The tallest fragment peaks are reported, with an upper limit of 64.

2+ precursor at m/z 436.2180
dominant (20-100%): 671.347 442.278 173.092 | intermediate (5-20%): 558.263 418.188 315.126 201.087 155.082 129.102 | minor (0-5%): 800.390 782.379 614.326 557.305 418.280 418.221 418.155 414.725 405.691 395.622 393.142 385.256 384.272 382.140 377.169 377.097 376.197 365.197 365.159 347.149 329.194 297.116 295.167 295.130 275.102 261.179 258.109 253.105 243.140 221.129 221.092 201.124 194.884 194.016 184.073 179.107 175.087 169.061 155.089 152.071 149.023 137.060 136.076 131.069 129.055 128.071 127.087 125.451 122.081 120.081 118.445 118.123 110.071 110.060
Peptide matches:
- AEGGDGPRL, probability 99%
Mods: none
Error: +2.2 ppm
Intensity explained: 64%
Bond coverage: 6 of 8
Protein: Arginine/serine-rich protein PNISR (PNISR, Q8TF01)
Protein positions: 274-282
Organism: Homo sapiens
Order not shown by the fragments: P7-L9
Fragment matches: y3+ = 385.256, y4+ = 442.278, y5+ = 557.305, y6+ = 614.326, y7+ = 671.347, y8+ = 800.390, b2+ = 201.087, b3+ = 258.109, b4+ = 315.126, y8-H2O+ = 782.379, b4-H2O+ = 297.116, a2+ = 173.092, GP-CO internal = 127.087, GP internal = 155.082

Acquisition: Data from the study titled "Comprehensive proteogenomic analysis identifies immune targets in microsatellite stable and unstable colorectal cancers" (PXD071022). Organism of origin: Homo sapiens. Peptides analyzed as is, no protease digest. Data were collected on Orbitrap Ascend.